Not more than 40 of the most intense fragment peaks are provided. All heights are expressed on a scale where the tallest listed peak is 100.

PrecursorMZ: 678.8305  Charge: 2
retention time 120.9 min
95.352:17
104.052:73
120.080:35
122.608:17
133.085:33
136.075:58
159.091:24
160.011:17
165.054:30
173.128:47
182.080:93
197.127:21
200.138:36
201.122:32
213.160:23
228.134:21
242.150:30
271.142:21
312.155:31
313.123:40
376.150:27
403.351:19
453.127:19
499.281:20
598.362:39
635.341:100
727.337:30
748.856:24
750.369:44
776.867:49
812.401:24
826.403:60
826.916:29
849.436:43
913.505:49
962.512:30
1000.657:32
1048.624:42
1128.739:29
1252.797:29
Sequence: TVVGQITVDMMY
Reliability: 0.85
Modifications: none
Molecular formula: C59H97N13O19S2
Precursor error: -0.0 ppm
Cleavages seen: 5 of 11
Protein: Citrate synthase, mitochondrial (CS, O75390)
Observed mass: 1355.646 Da
Residues whose order the peaks leave open: T1-V2, V3-I6, T7-D9
Fragment ions:
104.052,immonium M
136.075,immonium Y
173.128,a2
182.080,y1
201.122,b2
313.123,y2
598.362,b6
913.505,b9

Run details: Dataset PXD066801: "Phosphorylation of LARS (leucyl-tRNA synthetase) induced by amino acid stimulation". In terms of species, the sample is from Homo sapiens. The study asks which post-translational modifications leucyl-tRNA synthetase (LARS) acquires when cells are stimulated with amino acids, linked to its lysosomal, mTORC1-activating role. FLAG-tagged LARS expressed in HEK293T cells was affinity-purified after 24 h amino acid starvation or after 1 h amino acid restimulation, and the LARS gel band was analysed for phosphorylation. Recorded for this sample: strain: HEK293T; material: cells; genotype: overexpression of FLAG-tagged LARS; extract: anti-FLAG affinity purification, in-gel digest of LARS band. Proteins were cut into peptides with trypsin. Run on Orbitrap Eclipse.